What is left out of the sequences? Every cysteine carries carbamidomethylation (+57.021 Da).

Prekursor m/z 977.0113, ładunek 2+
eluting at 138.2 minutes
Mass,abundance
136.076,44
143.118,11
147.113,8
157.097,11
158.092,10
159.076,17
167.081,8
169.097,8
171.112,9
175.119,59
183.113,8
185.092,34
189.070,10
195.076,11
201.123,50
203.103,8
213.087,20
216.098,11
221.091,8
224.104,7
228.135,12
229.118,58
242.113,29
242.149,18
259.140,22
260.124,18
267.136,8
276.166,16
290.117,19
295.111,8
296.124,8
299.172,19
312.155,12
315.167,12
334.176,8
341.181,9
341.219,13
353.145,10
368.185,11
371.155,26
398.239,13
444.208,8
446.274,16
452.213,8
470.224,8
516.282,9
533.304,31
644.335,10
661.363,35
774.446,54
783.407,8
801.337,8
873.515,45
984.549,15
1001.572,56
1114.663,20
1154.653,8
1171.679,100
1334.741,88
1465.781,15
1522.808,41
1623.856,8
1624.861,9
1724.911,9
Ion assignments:
| m/z | ion |
|---|---|
| 136.076 | immonium Y |
| 143.118 | internal GL-CO |
| 158.092 | y1-NH3+ |
| 159.076 | internal TG |
| 171.112 | internal GL |
| 175.119 | y1+ |
| 185.092 | internal TT-H2O |
| 189.070 | internal GM |
| 201.123 | a2+ |
| 203.103 | internal TT |
| 216.098 | internal QS |
| 221.091 | internal YG |
| 228.135 | internal QV |
| 229.118 | b2+ |
| 242.113 | internal TTG-H2O |
| 242.149 | internal LQ |
| 259.140 | y2-NH3+ |
| 260.124 | internal TTG |
| 276.166 | y2+ |
| 290.117 | internal TGM |
| 295.111 | internal MY |
| 299.172 | internal GLQ |
| 312.155 | b3-H2O+ |
| 334.176 | internal YGL |
| 341.219 | internal LQV |
| 398.239 | internal GLQV |
| 446.274 | y4+ |
| 470.224 | b5-H2O+ |
| 516.282 | y5-NH3+ |
| 533.304 | y5+ |
| 644.335 | y6-NH3+ |
| 661.363 | y6+ |
| 774.446 | y7+ |
| 873.515 | y8+ |
| 984.549 | y9-NH3+ |
| 1001.572 | y9+ |
| 1114.663 | y10+ |
| 1154.653 | y11-NH3+ |
| 1171.679 | y11+ |
| 1334.741 | y12+ |
| 1465.781 | y13+ |
| 1522.808 | y14+ |
| 1623.856 | y15+ |
| 1624.861 | y15+ 13C |
| 1724.911 | y16+ |
Rank 1: VETTGMYGLQVIQSGITR
Confidence: 99%
PTMs: none
Calculated monoisotopic mass: 1952.0037 Da
Precursor mass error: +2.2 ppm
Taxon: Chlamydomonas reinhardtii

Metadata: Sample origin: Chlamydomonas reinhardtii. Isolated cilia lysed in Tris/SDS buffer with sonication, 60 µg protein digested with trypsin and desalted; nano-LC on a 50 cm C18 column, Q Exactive HF, in-source collision-induced dissociation MS/MS for N-glycopeptide identification. The sample: strain: M32; genotype: wild type; material: isolated cilia. Cleavage enzyme: trypsin. Spectra were acquired by HCD fragmentation; the instrument was Q Exactive HF.